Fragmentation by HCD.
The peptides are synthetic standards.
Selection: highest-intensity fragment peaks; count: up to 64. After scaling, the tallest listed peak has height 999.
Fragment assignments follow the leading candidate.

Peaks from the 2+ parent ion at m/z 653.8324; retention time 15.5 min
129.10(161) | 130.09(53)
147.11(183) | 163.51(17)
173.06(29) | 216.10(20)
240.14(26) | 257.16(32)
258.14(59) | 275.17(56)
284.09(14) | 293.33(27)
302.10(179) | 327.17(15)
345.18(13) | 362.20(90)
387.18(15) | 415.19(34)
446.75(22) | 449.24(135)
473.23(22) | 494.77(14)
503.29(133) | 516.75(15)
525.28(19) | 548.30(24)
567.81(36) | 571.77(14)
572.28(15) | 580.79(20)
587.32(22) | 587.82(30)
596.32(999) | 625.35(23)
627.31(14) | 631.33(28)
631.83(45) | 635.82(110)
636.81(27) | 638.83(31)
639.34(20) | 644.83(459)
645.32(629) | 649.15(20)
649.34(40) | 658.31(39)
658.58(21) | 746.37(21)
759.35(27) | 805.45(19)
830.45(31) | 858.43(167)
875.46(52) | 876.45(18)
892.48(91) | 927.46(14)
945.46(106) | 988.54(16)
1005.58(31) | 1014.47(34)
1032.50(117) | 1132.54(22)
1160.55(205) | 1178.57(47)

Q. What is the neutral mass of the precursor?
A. 1305.650 Da, which is the difference m/z − 1.00728 multiplied by 2.

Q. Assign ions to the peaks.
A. 147.11 -> y1+ +K, 275.17 -> y2+ +Q, 362.20 -> y3+ +S, 449.24 -> y4+ +S, 548.30 -> y5+ +V, 649.34 -> y6+ +T, 805.45 -> y7+ +R, 892.48 -> y8+ +S, 446.75 -> y8++, 1005.58 -> y9+ +I, 503.29 -> y9++, 567.81 -> y10++ +E, 596.32 -> y11++ +G, 173.06 -> b2+ +DG, 302.10 -> b3+ +E, 415.19 -> b4+ +I, 658.31 -> b6+ +SR, 759.35 -> b7+ +T, 858.43 -> b8+ +V, 945.46 -> b9+ +S, 473.23 -> b9++, 1032.50 -> b10+ +S, 516.75 -> b10++, 1160.55 -> b11+ +Q, 580.79 -> b11++, 129.10 -> y1-H2O+, 130.09 -> y1-NH3+, 257.16 -> y2-H2O+, 258.14 -> y2-NH3+, 345.18 -> y3-NH3+, 631.33 -> y6-H2O+, 875.46 -> y8-NH3+, 988.54 -> y9-NH3+, 494.77 -> y9-NH3++, 587.32 -> y11-H2O++, 284.09 -> b3-H2O+, 927.46 -> b9-H2O+, 1014.47 -> b10-H2O+, 571.77 -> b11-H2O++, 387.18 -> a4+, 644.83 -> parent-H2O++, 645.32 -> parent-NH3++, 216.10 -> internal SQ, 572.28 -> b11-H2O++ iso1

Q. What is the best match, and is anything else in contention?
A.
  DGEISRTVSSQK - 0.99

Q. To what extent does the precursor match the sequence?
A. The calculated m/z is 653.8335, so the error is -1.7 ppm.

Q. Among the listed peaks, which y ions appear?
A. y1, y2, y3, y4, y5, y6, y7, y8, y9, y10 and y11.

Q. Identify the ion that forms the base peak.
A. The signal at m/z 596.32 is annotated y11++: the last 11 residues (GEISRTVSSQK), charge 2+.

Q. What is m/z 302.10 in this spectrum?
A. m/z 302.10 represents b3+, namely the first 3 residues (DGE), charge 1+.